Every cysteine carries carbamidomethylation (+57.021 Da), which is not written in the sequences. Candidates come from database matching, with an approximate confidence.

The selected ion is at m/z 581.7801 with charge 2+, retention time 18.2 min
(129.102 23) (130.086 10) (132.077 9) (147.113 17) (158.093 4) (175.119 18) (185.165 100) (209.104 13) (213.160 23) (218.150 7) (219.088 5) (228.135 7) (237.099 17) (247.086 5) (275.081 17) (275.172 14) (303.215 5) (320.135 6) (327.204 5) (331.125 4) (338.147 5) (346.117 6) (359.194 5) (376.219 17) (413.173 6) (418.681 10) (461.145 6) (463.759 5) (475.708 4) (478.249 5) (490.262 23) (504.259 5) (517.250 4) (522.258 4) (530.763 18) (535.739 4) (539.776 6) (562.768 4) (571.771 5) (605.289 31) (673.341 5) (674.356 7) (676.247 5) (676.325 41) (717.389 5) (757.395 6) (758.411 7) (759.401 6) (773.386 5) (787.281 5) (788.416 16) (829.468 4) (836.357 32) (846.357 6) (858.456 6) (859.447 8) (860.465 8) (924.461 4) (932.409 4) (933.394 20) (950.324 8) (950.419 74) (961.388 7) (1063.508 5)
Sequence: VINCADNTGAK (almost certain)
Modifications: only the fixed ones | Elemental formula: C46H79N15O18S | Calculated mass: 1161.5448 Da | Mass error: +0.7 ppm | Explained intensity: 53% | Backbone bonds with an ion: 9 of 10 | Protein match: Large ribosomal subunit protein uL14 (RPL23, P62829) | Protein positions: 25-35 | Protein's organism: Homo sapiens | Neutral mass: 1161.546 Da | Order taken from the database: V1-I2
Labelled peaks: 185.165 a2; 676.325 y7; 836.357 y8; 605.289 y6; 490.262 y5; 213.160 b2; 129.102 y1-H2O; 147.113 y1; 376.219 y4; 275.081 int NC; 275.172 y3; 130.086 y1-NH3; 418.681 y8 2+; 218.150 y2; 228.135 int IN; 461.145 int NCAD; 346.117 int NCA; 327.204 b3; 247.086 int NC-CO; 359.194 y4-NH3; 475.708 y9 2+; 331.125 int DNT

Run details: The sample under study is from Homo sapiens. Acquired with HCD fragmentation.